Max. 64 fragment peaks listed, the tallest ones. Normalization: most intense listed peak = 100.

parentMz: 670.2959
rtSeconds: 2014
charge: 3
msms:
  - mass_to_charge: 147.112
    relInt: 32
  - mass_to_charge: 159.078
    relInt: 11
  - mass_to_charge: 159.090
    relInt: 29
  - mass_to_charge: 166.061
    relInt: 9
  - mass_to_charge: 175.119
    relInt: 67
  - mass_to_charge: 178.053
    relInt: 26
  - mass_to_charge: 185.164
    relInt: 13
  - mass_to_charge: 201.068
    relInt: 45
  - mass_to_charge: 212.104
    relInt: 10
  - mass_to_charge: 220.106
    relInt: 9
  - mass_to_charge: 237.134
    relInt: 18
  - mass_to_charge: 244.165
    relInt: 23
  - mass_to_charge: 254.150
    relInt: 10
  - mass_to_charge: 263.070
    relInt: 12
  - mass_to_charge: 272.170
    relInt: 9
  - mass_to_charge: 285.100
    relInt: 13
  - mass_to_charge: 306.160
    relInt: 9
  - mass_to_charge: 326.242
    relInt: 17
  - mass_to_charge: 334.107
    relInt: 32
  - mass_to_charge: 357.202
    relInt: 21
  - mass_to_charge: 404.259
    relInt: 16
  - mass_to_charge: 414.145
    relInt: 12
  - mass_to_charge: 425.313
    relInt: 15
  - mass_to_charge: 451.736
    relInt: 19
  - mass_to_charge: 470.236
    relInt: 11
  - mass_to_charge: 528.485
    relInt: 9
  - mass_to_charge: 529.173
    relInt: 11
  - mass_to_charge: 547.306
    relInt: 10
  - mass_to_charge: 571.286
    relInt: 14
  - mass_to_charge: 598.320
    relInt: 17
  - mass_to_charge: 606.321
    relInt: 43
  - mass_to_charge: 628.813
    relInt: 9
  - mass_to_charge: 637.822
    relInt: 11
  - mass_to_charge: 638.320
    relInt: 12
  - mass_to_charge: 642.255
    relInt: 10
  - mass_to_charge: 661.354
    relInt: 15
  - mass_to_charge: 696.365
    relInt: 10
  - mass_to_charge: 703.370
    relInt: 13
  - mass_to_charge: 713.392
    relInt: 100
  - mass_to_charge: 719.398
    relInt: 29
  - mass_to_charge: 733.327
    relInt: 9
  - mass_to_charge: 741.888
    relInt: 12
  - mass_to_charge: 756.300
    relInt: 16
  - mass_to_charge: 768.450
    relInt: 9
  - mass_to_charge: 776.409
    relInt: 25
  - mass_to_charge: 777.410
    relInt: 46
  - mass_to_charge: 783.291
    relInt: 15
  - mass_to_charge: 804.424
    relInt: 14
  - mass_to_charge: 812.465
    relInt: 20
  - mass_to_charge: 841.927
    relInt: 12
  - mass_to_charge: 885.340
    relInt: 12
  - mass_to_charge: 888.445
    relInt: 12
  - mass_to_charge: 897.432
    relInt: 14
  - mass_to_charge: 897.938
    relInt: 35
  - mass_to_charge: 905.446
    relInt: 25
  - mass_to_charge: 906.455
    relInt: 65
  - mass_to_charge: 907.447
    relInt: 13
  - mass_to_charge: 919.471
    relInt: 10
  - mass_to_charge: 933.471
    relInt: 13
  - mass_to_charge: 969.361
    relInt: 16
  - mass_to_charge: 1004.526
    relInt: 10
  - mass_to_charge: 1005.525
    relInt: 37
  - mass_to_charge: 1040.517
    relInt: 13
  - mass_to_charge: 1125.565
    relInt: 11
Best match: TNHEADDWC[Nethylmaleimide]VPSREPK
Probability correct: 0.90
Molecular formula: C85H125N25O30S
Calculated mass: 2007.8745 Da
Precursor mass error: -4.3 ppm
Share of listed intensity explained: 23%
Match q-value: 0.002
Taxon: Rattus norvegicus
Stretches of unproven order: T1-D7, P11-E14
Explained peaks: 147.112: y1+, 159.090: Imm-W, 244.165: y2+, 357.202: y6++, 470.236: internal PSRE, 696.365: y6-NH3+, 713.392: y6+, 783.291: b7+, 812.465: y7+, 969.361: b8+, 1040.517: y8+

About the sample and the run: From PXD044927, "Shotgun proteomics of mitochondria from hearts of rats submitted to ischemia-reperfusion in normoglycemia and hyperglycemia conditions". This one is from Rattus norvegicus. Enzyme used for proteolysis: trypsin. The peptides were measured on Q Exactive HF.